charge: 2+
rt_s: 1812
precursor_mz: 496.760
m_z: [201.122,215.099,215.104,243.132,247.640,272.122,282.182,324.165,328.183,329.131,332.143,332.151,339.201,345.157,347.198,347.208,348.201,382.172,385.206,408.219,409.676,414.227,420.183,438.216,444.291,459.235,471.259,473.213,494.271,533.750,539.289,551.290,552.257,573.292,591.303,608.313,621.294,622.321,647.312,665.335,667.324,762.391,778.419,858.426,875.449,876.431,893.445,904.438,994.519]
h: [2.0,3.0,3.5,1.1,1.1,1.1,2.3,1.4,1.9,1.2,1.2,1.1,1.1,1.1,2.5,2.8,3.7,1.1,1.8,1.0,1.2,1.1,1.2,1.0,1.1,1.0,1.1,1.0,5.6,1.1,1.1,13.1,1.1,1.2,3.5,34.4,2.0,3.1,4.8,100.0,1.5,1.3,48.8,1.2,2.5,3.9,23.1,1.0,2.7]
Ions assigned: 347.208 is y3 +TAR, 494.271 is y4 +F, 551.290 is y5 +G, 608.313 is y6 +G, 665.335 is y7 +G, 778.419 is y8 +L, 893.445 is y9 +D, 215.104 is b2 +VD, 328.183 is b3 +L, 385.206 is b4 +G, 324.165 is y7-H2O++, 438.216 is y9-H2O++
Sequence: VDLGGGFTAR, confident
Monoisotopic mass: 991.5087 Da | Explained intensity: 79% | Bonds covered: 7 of 9 | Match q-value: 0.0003 | Protein: TonB-dependent outer membrane channel HutA (hutA, A0A0H3CA06) | Protein positions: 590-599 | Protein's organism: Caulobacter vibrioides | Cleavage: one end was not made by the enzyme

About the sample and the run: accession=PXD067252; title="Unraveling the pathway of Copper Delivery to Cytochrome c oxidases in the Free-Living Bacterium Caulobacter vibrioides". The sample was taken from Caulobacter vibrioides NA1000. Sample conditions: strain: NA1000; material: whole cells. Peptides were generated by digestion with trypsin. The experiment used timsTOF Pro as its mass spectrometer.